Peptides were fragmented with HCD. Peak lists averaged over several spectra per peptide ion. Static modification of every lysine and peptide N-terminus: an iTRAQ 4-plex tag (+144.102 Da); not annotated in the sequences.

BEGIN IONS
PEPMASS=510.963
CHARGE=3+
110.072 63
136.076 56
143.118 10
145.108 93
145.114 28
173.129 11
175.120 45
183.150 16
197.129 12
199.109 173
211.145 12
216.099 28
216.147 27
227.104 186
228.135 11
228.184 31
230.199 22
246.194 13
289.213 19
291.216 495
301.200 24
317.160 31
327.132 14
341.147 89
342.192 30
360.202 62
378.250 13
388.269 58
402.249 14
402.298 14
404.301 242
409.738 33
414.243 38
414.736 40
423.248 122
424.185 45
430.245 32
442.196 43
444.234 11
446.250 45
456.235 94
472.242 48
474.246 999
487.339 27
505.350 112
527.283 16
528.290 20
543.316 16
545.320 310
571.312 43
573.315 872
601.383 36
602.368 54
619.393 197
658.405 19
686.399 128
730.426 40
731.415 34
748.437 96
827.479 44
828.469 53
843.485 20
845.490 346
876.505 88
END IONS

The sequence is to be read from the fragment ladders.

The neutral mass of the precursor (m/z 510.963, 3+) is 1529.867 Da.

y ladder, read from the C-terminal end, beginning with water plus a proton (19.018):
y1 291.216: +272.198 = K(+144.10)
y2 404.301: +113.085 = L/I
y3 505.350: +101.049 = T
y4 619.393: +114.043 = N
y5 748.437: +129.044 = E
y6 845.490: +97.053 = P
What is left from the last y ion to MH+: 685.38 = residues not identified by this step

b series | from N-terminus | start H+ (1.007):
b1 216.147: +215.140 = A with the terminal +144.10
b3 360.202: +144.055 = a gap (could be G + S, in either order)
b4 474.246: +114.044 = N
b5 573.315: +99.069 = V
b6 686.399: +113.084 = L/I

These steps get as far as A{144.055}NVLPENTLK, leaving the gaps open. Any L could be I.

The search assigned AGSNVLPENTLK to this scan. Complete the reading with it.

The gap of 144.055 is GS, calculated 144.053.
Whole peptide: calculated 1529.866 Da, measured 1529.867.

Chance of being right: 0.99
Labelled peaks: {"y1 +K": 291.216, "y2 +L": 404.301, "y3 +T": 505.350, "y4 +N": 619.393, "y5 +E": 748.437, "y6 +P": 845.490, "y6 2+": 423.248, "b1 +A": 216.147, "b3 +GS": 360.202, "b4 +N": 474.246, "b5 +V": 573.315, "b6 +L": 686.399, "y3-H2O": 487.339, "y4-H2O": 601.383, "y4-NH3": 602.368, "y5-H2O": 730.426, "y5-NH3": 731.415, "y6-H2O": 827.479, "y6-NH3": 828.469, "y6-H2O 2+": 414.243, "y6-NH3 2+": 414.736, "b3-H2O": 342.192, "b4-H2O": 456.235, "a4": 446.250, "a5": 545.320, "a6": 658.405, "int. LP-CO": 183.150, "int. PE-CO": 199.109, "int. LP": 211.145, "int. NT": 216.099, "int. PE": 227.104, "int. PEN": 341.147, "int. PENT": 442.196, "cleaved tag": 145.108}